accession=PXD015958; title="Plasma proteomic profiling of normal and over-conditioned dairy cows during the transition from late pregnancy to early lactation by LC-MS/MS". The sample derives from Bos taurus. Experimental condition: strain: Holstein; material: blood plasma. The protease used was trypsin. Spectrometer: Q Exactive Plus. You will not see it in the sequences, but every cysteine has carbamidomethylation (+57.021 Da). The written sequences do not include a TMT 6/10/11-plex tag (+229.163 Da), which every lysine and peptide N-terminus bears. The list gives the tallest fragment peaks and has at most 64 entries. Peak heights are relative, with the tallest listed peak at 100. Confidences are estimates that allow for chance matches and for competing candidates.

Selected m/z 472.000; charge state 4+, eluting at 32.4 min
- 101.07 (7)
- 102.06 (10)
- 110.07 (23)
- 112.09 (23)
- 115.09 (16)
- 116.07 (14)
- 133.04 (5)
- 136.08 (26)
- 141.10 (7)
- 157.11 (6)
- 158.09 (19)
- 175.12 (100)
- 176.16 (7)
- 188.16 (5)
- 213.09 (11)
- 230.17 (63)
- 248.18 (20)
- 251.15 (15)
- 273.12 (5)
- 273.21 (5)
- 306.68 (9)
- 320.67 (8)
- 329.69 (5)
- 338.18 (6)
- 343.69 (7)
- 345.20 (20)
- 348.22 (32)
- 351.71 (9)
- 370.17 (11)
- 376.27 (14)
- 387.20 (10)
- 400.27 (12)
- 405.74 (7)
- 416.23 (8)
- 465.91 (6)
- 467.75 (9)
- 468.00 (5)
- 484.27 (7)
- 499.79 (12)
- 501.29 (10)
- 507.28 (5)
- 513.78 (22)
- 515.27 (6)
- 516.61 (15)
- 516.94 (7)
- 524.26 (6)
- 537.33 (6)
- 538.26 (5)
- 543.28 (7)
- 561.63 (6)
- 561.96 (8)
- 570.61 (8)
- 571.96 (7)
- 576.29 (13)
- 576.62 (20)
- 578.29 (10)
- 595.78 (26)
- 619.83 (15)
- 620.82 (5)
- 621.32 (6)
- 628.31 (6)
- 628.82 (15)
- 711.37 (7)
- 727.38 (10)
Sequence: N[Deamidated]RQTESEDKYR (0.99)
Modified residues: deamidation on N1
Explained intensity: 55%
Bond coverage: 9 of 10
Neutral mass: 1883.971 Da
Order not fixed by the main ion series: S6-E7
Peak labels:
- 101.07 (7) [imm. Q]
- 102.06 (10) [imm. E]
- 110.07 (23) [n/a]
- 112.09 (23) [imm. R-NH3]
- 115.09 (16) [n/a]
- 116.07 (14) [n/a]
- 133.04 (5) [n/a]
- 136.08 (26) [imm. Y]
- 141.10 (7) [n/a]
- 157.11 (6) [y1-H2O]
- 158.09 (19) [y1-NH3]
- 175.12 (100) [y1]
- 176.16 (7) [n/a]
- 188.16 (5) [n/a]
- 213.09 (11) [n/a]
- 230.17 (63) [whole tag]
- 248.18 (20) [n/a]
- 251.15 (15) [b2^2]
- 273.12 (5) [n/a]
- 273.21 (5) [n/a]
- 306.68 (9) [n/a]
- 320.67 (8) [n/a]
- 329.69 (5) [n/a]
- 338.18 (6) [y2]
- 343.69 (7) [n/a]
- 345.20 (20) [b1]
- 348.22 (32) [y3^2]
- 351.71 (9) [n/a]
- 370.17 (11) [n/a]
- 376.27 (14) [n/a]
- 387.20 (10) [n/a]
- 400.27 (12) [n/a]
- 405.74 (7) [y4^2]
- 416.23 (8) [n/a]
- 465.91 (6) [n/a]
- 467.75 (9) [precursor-NH3^4]
- 468.00 (5) [precursor-NH3^4 iso1]
- 484.27 (7) [b2-NH3]
- 499.79 (12) [n/a]
- 501.29 (10) [b2]
- 507.28 (5) [n/a]
- 513.78 (22) [y6^2]
- 515.27 (6) [n/a]
- 516.61 (15) [b9^3]
- 516.94 (7) [n/a]
- 524.26 (6) [n/a]
- 537.33 (6) [n/a]
- 538.26 (5) [b7^2]
- 543.28 (7) [n/a]
- 561.63 (6) [n/a]
- 561.96 (8) [n/a]
- 570.61 (8) [n/a]
- 571.96 (7) [n/a]
- 576.29 (13) [n/a]
- 576.62 (20) [n/a]
- 578.29 (10) [y7^2]
- 595.78 (26) [b8^2]
- 619.83 (15) [n/a]
- 620.82 (5) [n/a]
- 621.32 (6) [n/a]
- 628.31 (6) [n/a]
- 628.82 (15) [y8^2]
- 711.37 (7) [n/a]
- 727.38 (10) [n/a]